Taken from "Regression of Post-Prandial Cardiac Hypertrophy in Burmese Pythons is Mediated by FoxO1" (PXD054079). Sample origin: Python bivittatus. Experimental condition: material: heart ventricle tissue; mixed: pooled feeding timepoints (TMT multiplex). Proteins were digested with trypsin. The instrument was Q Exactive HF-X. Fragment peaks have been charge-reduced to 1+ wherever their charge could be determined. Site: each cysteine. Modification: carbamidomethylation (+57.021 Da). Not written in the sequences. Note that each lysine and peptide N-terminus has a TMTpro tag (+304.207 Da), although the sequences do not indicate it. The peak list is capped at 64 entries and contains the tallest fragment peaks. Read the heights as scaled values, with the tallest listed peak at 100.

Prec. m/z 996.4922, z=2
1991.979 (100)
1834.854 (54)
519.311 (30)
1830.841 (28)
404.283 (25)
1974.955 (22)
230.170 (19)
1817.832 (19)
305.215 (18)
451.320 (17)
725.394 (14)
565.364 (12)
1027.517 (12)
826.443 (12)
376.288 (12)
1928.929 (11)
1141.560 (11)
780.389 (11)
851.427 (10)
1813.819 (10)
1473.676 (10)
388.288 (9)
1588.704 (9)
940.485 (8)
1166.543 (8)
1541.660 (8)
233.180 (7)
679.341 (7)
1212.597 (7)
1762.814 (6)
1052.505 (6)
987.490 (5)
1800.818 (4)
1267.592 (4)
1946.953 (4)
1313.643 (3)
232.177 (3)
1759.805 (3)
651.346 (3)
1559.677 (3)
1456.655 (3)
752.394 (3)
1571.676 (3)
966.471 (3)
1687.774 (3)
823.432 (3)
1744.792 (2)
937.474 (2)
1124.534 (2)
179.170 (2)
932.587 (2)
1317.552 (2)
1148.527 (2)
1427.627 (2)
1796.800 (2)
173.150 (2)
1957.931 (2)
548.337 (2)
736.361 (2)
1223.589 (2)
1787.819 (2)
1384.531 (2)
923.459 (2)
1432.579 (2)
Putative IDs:
* VDCTANSNTCNK (high)
Molecular formula: C67[13C]14H136N20[15N]4O29S2
Theoretical neutral mass: 1990.9698 Da
Error: +0.0 ppm
Organism: Python bivittatus
Neutral mass: 1990.970 Da
Order not shown by the fragments: none
Peak annotations:
1991.979	precursor
519.311	b2
404.283	b1
305.215	tag ion
451.320	y1
725.394	y3
565.364	y2
1027.517	y6
826.443	y4
376.288	a1
1141.560	y7
780.389	b4
851.427	b5
1473.676	y10
1588.704	y11
940.485	y5
1166.543	b8
1541.660	b11
679.341	b3
1212.597	y8
1052.505	b7
987.490	precursor-H2O++
1267.592	b9
1313.643	y9
651.346	a3
1456.655	y10-NH3
752.394	a4
1571.676	y11-NH3
823.432	a5
1124.534	y7-NH3
1148.527	b8-H2O
1427.627	b10
548.337	y2-NH3
923.459	y5-NH3